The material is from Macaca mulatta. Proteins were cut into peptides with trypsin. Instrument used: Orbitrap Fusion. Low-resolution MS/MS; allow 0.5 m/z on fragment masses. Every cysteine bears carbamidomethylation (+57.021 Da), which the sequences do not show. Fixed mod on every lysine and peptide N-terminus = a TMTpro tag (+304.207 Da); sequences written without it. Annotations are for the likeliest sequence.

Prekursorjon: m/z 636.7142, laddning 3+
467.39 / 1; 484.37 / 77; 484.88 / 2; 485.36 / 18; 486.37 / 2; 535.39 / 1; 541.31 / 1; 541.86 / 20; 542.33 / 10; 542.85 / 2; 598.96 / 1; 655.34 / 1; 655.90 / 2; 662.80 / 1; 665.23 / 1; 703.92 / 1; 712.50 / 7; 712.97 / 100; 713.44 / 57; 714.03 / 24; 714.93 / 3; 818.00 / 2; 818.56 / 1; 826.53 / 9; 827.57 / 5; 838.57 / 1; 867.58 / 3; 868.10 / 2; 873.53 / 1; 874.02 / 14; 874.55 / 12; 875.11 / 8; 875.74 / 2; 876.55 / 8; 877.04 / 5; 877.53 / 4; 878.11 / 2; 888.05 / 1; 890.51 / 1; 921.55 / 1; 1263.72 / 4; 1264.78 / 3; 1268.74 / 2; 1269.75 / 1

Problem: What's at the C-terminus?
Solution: Arginine, R.

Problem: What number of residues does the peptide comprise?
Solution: The peptide has 12 residues.

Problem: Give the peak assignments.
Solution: 712.97 (b8^2+); 484.37 (y4); 541.86 (b4^2+); 826.53 (y8); 712.50 (y6); 827.57 (y8 M+1); 867.58 (b11^2+)

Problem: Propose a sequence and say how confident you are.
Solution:
1) MVKDGGIDPLVR | very high

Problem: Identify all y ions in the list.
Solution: y4, y6 and y8.

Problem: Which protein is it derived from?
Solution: Lactoperoxidase (EGK_08576, G7NHR9), residues 503 to 514; number of other genes with the same peptide: 1.